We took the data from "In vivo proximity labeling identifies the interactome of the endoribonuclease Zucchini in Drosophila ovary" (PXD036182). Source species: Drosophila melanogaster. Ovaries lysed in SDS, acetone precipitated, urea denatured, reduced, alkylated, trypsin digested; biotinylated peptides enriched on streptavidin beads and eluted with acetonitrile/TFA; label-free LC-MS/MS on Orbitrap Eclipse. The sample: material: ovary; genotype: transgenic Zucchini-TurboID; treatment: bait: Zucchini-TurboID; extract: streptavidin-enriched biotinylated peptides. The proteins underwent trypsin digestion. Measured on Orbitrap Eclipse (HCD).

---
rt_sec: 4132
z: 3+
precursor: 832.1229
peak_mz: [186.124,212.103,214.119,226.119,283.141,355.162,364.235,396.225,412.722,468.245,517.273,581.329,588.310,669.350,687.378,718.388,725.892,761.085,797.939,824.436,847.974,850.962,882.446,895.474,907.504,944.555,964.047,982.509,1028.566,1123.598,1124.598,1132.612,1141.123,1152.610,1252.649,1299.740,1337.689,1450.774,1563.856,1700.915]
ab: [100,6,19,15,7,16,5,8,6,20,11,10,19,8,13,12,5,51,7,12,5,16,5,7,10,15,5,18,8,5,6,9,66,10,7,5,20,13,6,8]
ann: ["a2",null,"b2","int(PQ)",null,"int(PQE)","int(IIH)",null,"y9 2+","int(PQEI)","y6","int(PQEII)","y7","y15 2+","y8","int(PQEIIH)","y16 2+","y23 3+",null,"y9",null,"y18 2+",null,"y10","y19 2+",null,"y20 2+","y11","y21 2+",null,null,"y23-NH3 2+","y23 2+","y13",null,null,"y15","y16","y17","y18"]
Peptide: (+57.02)-GVPQEIIHLIGQGISAHVAGAAGNK, medium, 65%; or anything else, very low, 35%
Neutral mass: 2493.347 Da